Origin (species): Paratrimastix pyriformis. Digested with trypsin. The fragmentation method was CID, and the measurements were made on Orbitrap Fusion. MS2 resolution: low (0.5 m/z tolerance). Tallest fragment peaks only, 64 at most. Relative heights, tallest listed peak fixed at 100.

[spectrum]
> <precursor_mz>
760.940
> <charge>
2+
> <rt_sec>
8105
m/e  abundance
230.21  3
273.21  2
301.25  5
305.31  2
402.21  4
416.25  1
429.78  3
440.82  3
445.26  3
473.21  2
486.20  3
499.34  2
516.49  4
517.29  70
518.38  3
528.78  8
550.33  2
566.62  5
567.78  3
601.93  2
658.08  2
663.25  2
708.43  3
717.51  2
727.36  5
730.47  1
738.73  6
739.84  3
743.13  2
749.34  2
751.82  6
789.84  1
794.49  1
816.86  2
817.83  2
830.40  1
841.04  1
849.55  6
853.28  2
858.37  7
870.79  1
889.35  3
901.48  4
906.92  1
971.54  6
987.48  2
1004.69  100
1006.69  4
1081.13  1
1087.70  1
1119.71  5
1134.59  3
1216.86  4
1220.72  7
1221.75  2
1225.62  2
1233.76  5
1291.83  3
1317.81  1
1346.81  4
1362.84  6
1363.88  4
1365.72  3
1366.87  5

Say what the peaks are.
550.33: y4, 1004.69: y8, 1119.71: y9 +D, 1220.72: y10 +T, 301.25: b1 +(+229.16)-A, 402.21: b2 +T, 517.29: b3 +D, 727.36: b5 +PI, 858.37: b6 +M, 971.54: b7 +L, 1134.59: b8 +Y, 1233.76: b9 +V, 1346.81: b10 +L, 499.34: b3-H2O, 518.38: b3 M+1, 1221.75: y10 M+1

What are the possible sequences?
(+229.16)-ATDPIMLYVLR
Reliability: 0.99
Not ruled out: none

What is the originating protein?
G-protein coupled receptors family 2 profile 2 domain-containing protein (PAPYR_5800, A0ABQ8UNV7), residues 2 to 12.

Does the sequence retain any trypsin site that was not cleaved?
Missed cleavages: none.